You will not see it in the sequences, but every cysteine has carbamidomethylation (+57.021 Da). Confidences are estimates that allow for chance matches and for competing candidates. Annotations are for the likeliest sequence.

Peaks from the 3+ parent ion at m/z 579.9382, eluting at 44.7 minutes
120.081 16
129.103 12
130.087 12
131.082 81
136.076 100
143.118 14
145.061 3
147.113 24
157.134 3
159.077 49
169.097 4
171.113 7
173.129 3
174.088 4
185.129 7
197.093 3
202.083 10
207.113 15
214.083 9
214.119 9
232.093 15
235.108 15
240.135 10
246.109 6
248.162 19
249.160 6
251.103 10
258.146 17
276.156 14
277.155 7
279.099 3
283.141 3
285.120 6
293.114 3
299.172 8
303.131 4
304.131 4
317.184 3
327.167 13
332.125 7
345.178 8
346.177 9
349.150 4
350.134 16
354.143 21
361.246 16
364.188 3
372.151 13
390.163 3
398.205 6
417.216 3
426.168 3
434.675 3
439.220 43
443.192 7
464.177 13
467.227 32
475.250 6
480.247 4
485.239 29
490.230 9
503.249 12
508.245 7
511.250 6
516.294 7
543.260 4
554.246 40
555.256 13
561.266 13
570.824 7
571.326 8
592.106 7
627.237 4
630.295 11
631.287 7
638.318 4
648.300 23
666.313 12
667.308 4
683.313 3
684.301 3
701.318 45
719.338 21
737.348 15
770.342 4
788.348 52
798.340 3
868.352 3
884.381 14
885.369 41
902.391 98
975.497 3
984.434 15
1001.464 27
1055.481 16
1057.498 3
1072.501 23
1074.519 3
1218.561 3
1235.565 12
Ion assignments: 120.081 [imm F] | 129.103 [y1-18] | 130.087 [y1-17] | 131.082 [a2] | 136.076 [imm Y] | 143.118 [int(AV-28)] | 145.061 [int(SG)] | 147.113 [y1] | 159.077 [b2] | 171.113 [int(AV)] | 174.088 [int(NS-28)] | 202.083 [int(NS)] | 207.113 [int(YA-28)] | 214.083 [int(SGS-18)] | 214.119 [int(VN)] | 232.093 [int(SGS)] | 235.108 [int(YA)] | 246.109 [b3] | 249.160 [int(LY-28)] | 251.103 [int(DY-28)] | 258.146 [y2-18] | 276.156 [y2] | 277.155 [int(LY)] | 279.099 [int(DY)] | 285.120 [b4-18] | 293.114 [int(YE)] | 303.131 [b4] | 332.125 [int(SFD-18)] | 345.178 [int(SGSL)] | 346.177 [int(SLY-18)] | 349.150 [int(NSF)] | 350.134 [int(SFD)] | 364.188 [int(SLY)] | 372.151 [b5-18] | 390.163 [b5] | 426.168 [int(FDY)] | 439.220 [y3] | 464.177 [int(NSFD)] | 475.250 [a6] | 485.239 [b6-18] | 503.249 [b6] | 554.246 [y4] | 638.318 [a7] | 648.300 [b7-18] | 666.313 [b7] | 701.318 [y5] | 719.338 [b8-18] | 737.348 [b8] | 770.342 [y6-18] | 788.348 [y6] | 884.381 [y7-18] | 885.369 [y7-17] | 902.391 [y7] | 984.434 [y8-17] | 1001.464 [y8] | 1072.501 [y9] | 1235.565 [y10]
Candidate: SASGSLYAVNSFDYEK, probability 99%
Elemental formula: C77H112N18O28; Theoretical neutral mass: 1736.7893 Da; Share of listed intensity explained: 77%; Backbone bonds with an ion: 14 of 15; Measured neutral mass: 1736.793 Da; Residues the ladder does not order: S1-A2

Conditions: The sample under study is from Homo sapiens. The data were collected using HCD fragmentation.